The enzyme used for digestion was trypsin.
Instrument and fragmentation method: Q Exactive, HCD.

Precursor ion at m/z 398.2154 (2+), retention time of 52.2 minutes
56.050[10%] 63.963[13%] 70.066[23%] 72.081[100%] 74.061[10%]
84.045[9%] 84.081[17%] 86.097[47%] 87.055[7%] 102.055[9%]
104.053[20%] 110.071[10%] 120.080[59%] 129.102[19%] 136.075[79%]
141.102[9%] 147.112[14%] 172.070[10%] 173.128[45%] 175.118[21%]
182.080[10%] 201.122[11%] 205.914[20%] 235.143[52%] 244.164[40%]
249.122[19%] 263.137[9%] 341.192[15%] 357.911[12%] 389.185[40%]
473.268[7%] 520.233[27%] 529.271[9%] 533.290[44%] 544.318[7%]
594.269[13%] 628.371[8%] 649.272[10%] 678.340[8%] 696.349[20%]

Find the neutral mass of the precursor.
Subtract 1.00728 from the m/z and multiply the result by 2: 794.416 Da.

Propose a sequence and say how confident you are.
- VYTSTPK - 98%

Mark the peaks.
147.112 y1 | 244.164 y2 | 533.290 y5 | 696.349 y6 | 263.137 b2 | 129.102 y1-H2O | 678.340 y6-H2O | 235.143 a2 | 70.066 imm. P | 72.081 imm. V | 74.061 imm. T | 84.081 imm. K-NH3 | 136.075 imm. Y

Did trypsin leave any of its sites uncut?
None present.